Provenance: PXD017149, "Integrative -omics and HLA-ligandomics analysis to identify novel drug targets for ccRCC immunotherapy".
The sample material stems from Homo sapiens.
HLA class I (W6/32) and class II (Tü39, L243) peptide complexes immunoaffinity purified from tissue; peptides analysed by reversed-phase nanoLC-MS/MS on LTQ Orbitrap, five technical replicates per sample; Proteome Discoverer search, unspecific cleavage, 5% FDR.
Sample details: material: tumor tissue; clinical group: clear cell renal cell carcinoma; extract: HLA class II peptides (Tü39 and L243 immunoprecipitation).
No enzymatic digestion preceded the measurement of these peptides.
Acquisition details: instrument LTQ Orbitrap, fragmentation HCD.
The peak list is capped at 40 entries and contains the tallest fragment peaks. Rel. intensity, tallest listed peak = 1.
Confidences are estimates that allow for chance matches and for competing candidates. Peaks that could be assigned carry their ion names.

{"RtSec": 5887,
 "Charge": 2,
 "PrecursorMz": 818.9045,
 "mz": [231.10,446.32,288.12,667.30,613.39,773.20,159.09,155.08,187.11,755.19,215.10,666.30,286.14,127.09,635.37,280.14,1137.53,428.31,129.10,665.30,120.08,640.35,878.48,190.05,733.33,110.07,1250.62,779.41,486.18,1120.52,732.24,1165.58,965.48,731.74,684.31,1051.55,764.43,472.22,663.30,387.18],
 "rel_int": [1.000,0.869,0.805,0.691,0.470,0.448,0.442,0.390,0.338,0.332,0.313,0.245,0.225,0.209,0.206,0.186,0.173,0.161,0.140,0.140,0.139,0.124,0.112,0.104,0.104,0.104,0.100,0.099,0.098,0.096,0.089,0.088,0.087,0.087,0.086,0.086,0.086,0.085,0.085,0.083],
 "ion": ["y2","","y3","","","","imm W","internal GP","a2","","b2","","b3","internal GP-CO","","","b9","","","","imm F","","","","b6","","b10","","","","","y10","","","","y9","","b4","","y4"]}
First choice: DVAWNFEKFLVGPD
Match confidence: 0.99
Molecular formula: C78H109N17O22
Monoisotopic mass: 1635.7933 Da
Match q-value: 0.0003
Taxon: Homo sapiens
Precursor neutral mass: 1635.794 Da
Order taken from the database: D1-V2, E7-F9, P13-D14